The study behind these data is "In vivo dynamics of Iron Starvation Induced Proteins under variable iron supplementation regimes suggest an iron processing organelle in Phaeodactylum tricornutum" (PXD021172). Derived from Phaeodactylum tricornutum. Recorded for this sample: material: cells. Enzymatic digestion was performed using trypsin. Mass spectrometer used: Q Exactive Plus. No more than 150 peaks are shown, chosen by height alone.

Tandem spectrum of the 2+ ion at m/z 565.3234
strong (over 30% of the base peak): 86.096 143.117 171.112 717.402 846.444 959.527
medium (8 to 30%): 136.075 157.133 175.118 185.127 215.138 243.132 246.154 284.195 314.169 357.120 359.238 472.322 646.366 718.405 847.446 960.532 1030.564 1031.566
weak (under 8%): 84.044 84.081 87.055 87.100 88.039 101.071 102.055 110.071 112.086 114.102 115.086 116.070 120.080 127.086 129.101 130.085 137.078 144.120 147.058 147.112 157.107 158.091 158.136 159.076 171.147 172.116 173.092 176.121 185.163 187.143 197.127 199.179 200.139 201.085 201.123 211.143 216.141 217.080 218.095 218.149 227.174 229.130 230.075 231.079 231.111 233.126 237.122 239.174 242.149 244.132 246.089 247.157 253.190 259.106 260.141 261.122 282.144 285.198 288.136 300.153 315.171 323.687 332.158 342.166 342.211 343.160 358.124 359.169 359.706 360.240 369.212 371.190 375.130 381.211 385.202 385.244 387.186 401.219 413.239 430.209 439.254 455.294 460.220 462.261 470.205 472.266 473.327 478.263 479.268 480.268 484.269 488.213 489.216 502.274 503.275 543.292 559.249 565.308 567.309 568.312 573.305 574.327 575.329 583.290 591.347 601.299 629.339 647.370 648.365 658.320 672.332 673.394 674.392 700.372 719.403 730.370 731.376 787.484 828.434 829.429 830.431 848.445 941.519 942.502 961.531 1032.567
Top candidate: VALEAM[Carbamidomethyl]VLAR - 90%
Modified residues: carbamidomethylation on M6 | Molecular formula: C49H88N14O14S | Monoisotopic mass: 1128.6325 Da | Error: -0.2 ppm | Matched intensity: 79% | Protein's organism: Phaeodactylum tricornutum | Residues the ladder does not order: none
Peak labels: 175.12 (y1), 246.15 (y2), 359.24 (y3), 646.37 (y5), 323.69 (y5(2+)), 717.40 (y6), 846.44 (y7), 959.53 (y8), 1030.56 (y9), 171.11 (b2), 284.20 (b3), 413.24 (b4), 484.27 (b5), 672.33 (b6), 157.11 (y1-H2O), 158.09 (y1-NH3), 229.13 (y2-NH3), 342.21 (y3-NH3), 629.34 (y5-NH3), 700.37 (y6-NH3), 828.43 (y7-H2O), 941.52 (y8-H2O), 942.50 (y8-NH3), 143.12 (a2), 385.24 (a4), 157.13 (int AL-CO), 173.09 (int EA-CO), 185.13 (int AL), 201.09 (int EA), 215.14 (int LE-CO), 243.13 (int LE), 260.14 (int M[Carbamidomethyl]V-CO), 288.14 (int M[Carbamidomethyl]V), 314.17 (int ALE), 401.22 (int M[Carbamidomethyl]VL), 488.21 (int EAM[Carbamidomethyl]V), 84.04 (immonium E-H2O), 86.10 (immonium L/I), 102.06 (immonium E), 112.09 (immonium R-NH3), 87.10 (immonium L/I M+1), 144.12 (a2 M+1), 158.14 (int AL-CO M+1), 172.12 (b2 M+1), 176.12 (y1 M+1), 216.14 (int LE-CO M+1), 247.16 (y2 M+1), 285.20 (b3 M+1), 315.17 (int ALE M+1), 360.24 (y3 M+1), 489.22 (int EAM[Carbamidomethyl]V M+1), 647.37 (y5 M+1), 718.41 (y6 M+1), 719.40 (y6 M+2), 847.45 (y7 M+1), 848.45 (y7 M+2), 960.53 (y8 M+1), 961.53 (y8 M+2), 1031.57 (y9 M+1), 1032.57 (y9 M+2)